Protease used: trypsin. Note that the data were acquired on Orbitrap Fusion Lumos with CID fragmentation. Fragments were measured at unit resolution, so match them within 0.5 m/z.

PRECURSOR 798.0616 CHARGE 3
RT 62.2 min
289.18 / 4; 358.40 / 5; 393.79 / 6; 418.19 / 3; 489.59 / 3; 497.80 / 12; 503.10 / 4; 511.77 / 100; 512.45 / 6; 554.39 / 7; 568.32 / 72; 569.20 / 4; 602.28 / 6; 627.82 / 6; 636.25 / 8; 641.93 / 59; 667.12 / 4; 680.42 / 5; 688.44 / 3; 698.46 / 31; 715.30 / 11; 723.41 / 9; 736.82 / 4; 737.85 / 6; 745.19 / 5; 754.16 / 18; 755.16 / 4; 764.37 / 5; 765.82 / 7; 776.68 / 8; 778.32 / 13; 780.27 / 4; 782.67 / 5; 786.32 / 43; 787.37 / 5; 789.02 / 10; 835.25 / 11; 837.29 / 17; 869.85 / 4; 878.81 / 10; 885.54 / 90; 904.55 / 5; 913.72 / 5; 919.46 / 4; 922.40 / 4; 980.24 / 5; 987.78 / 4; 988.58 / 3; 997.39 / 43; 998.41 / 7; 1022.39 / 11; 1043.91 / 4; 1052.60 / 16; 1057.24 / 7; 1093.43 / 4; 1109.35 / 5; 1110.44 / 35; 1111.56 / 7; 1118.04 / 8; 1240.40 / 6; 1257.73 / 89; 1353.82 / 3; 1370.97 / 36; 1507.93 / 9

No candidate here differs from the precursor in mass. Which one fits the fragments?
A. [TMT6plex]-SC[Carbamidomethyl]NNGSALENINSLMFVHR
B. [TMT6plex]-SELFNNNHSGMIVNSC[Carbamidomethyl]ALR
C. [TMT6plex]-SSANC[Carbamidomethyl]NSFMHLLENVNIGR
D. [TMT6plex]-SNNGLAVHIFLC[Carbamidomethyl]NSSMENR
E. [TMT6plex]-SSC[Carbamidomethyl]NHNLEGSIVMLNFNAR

D, sequence [TMT6plex]-SNNGLAVHIFLC[Carbamidomethyl]NSSMENR.

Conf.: confident
Peak assignments:
m/z 418.19: y3
m/z 511.77: b8 2+
m/z 568.32: b9 2+
m/z 602.28: b4
m/z 636.25: y5
m/z 641.93: b10 2+
m/z 698.46: b11 2+
m/z 715.30: b5
m/z 723.41: y6
m/z 754.16: y12 2+
m/z 778.32: b12 2+
m/z 786.32: b6
m/z 787.37: b6 iso1
m/z 835.25: b13 2+
m/z 837.29: y7
m/z 878.81: b14 2+
m/z 885.54: b7
m/z 922.40: b15 2+
m/z 997.39: y8
m/z 998.41: y8 iso1
m/z 1022.39: b8
m/z 1052.60: b17 2+
m/z 1093.43: y9-NH3
m/z 1110.44: y9
m/z 1111.56: y9 iso1
m/z 1257.73: y10
m/z 1507.93: y12